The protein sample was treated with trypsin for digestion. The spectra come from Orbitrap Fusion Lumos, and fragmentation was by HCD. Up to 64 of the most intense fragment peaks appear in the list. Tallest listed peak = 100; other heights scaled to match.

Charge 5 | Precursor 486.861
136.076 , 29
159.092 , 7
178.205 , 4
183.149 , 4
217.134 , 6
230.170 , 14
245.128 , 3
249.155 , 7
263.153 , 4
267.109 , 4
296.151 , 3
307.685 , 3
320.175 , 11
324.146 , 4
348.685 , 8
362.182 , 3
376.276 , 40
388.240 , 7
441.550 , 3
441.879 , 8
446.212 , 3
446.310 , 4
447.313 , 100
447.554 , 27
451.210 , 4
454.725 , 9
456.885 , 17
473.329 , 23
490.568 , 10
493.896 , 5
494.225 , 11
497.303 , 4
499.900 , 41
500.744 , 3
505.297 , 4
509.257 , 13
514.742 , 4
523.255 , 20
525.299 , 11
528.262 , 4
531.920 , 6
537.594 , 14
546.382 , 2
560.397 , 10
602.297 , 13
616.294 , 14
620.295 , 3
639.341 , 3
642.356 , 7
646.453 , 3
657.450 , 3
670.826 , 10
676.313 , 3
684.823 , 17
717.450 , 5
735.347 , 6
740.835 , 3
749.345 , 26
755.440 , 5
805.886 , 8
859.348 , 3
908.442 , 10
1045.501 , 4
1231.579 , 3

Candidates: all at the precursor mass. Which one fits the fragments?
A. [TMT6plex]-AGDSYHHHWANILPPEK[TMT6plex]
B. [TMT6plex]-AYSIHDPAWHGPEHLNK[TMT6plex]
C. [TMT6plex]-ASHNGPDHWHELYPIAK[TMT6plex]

Option C: [TMT6plex]-ASHNGPDHWHELYPIAK[TMT6plex].

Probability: 0.99
Matched peaks: 376.276 -> y1 +K[TMT6plex] | 447.313 -> y2 +A | 560.397 -> y3 +I | 657.450 -> y4 +P | 388.240 -> b2 +[TMT6plex]-AS | 525.299 -> b3 +H | 263.153 -> b3^2+ | 639.341 -> b4 +N | 320.175 -> b4^2+ | 348.685 -> b5^2+ +G | 908.442 -> b7 +PD | 454.725 -> b7^2+ | 1045.501 -> b8 +H | 523.255 -> b8^2+ | 1231.579 -> b9 +W | 616.294 -> b9^2+ | 684.823 -> b10^2+ +H | 456.885 -> b10^3+ | 749.345 -> b11^2+ +E | 499.900 -> b11^3+ | 805.886 -> b12^2+ +L | 537.594 -> b12^3+ | 446.212 -> b7-NH3^2+ | 514.742 -> b8-NH3^2+ | 676.313 -> b10-NH3^2+ | 740.835 -> b11-NH3^2+ | 497.303 -> a3 | 267.109 -> int(HE) | 296.151 -> int(HW-CO) | 324.146 -> int(HW) | 136.076 -> Imm-Y | 159.092 -> Imm-W | 230.170 -> intact tag